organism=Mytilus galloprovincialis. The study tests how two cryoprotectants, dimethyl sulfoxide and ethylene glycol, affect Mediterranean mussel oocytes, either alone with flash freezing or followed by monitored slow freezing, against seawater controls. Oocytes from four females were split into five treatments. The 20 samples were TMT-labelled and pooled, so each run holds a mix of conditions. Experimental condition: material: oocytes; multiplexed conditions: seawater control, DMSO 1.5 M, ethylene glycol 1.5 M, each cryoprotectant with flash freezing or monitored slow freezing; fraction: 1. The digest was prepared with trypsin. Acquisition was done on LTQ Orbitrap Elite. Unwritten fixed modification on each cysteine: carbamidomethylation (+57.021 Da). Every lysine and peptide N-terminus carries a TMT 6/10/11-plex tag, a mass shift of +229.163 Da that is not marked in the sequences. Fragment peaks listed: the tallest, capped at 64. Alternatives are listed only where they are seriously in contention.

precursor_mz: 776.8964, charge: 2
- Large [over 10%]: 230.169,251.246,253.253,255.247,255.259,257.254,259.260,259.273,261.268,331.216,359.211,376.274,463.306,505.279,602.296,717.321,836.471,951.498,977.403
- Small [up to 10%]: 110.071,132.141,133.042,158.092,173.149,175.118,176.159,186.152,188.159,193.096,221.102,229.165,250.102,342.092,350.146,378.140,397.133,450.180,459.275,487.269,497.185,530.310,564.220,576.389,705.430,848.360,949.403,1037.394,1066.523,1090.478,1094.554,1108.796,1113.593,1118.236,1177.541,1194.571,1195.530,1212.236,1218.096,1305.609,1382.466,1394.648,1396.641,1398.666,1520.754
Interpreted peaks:
ion	m/z
cleaved tag	230.17
a1	331.22
b1	359.21
y1	376.27
a2	459.28
y2	463.31
b2	487.27
y3	576.39
b3	602.30
y4	705.43
b4	717.32
y5	836.47
b5	848.36
a6	949.40
y6	951.50
b6	977.40
y7	1066.52
b7	1090.48
y8	1194.57
ID: EQN[+0.9840]DMELSK, probability 0.99
Backbone bonds with an ion: 8 of 8 | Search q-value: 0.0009 | Source protein: Major vault protein (MGAL_10B062589, A0A8B6C847) | Observed mass: 1551.778 Da